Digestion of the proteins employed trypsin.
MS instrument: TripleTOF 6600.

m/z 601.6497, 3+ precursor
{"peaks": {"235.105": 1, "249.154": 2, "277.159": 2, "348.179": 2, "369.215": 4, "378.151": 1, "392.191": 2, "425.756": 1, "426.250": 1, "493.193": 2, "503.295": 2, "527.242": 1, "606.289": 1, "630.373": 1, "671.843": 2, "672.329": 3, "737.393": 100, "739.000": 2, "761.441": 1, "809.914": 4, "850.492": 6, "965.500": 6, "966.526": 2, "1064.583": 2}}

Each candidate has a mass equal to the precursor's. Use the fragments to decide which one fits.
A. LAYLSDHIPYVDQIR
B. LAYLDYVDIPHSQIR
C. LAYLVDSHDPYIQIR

B, sequence LAYLDYVDIPHSQIR.

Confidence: 99%
Marked peaks:
y4+ 503.295
y6+ 737.393
y6++ 369.215
y7+ 850.492
y7++ 425.756
y8+ 965.500
y9+ 1064.583
y11++ 671.843
y13++ 809.914
b3+ 348.179
AY internal 235.105
YL internal 277.159
DYVD internal 493.193